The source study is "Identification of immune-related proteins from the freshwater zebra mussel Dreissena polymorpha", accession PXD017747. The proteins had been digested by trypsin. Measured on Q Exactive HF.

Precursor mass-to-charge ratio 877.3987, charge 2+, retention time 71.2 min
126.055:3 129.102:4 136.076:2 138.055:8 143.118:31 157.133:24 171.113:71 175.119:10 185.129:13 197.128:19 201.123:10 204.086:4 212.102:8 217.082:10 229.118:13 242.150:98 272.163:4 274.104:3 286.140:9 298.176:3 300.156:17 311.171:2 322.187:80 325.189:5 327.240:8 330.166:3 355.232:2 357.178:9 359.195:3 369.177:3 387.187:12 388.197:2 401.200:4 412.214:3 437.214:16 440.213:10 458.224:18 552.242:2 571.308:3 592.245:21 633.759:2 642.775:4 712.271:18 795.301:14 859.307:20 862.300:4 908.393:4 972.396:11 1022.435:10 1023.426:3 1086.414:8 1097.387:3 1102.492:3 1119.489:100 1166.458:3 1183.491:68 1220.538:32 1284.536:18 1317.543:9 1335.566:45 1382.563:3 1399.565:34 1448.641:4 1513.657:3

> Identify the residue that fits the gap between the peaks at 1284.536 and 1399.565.
Between the peaks lies a gap of 115.029, matching aspartate (D), for which the residue mass is 115.027.

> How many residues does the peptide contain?
The peptide has 15 residues.

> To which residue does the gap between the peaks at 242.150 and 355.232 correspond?
The spacing comes out at 113.082. That corresponds to leucine or isoleucine (L/I), residue mass 113.084.

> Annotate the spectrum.
143.118: a2, 157.133: int. LA-28, 171.113: b2, 175.119: y1, 185.129: int. LA, 201.123: int. ID-28, 212.102: int. PN, 217.082: int. DT, 229.118: int. ID, 242.150: b3, 300.156: int. AID, 322.187: y2, 325.189: int. PNL, 327.240: a4, 330.166: int. IDT, 355.232: b4, 401.200: int. AIDT, 437.214: y3, 552.242: y4, 571.308: b6, 592.245: y9(2+), 633.759: y10-18(2+), 642.775: y10(2+), 712.271: y5, 859.307: y6, 908.393: y7-64, 972.396: y7, 1022.435: y8-64, 1119.489: y9-64, 1166.458: y9-17, 1183.491: y9, 1220.538: y10-64, 1284.536: y10, 1335.566: y11-64, 1399.565: y11, 1448.641: y12-64

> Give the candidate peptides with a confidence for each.
GLAIDTPNLM(ox)C(cam)DDFR
ID confidence: 0.99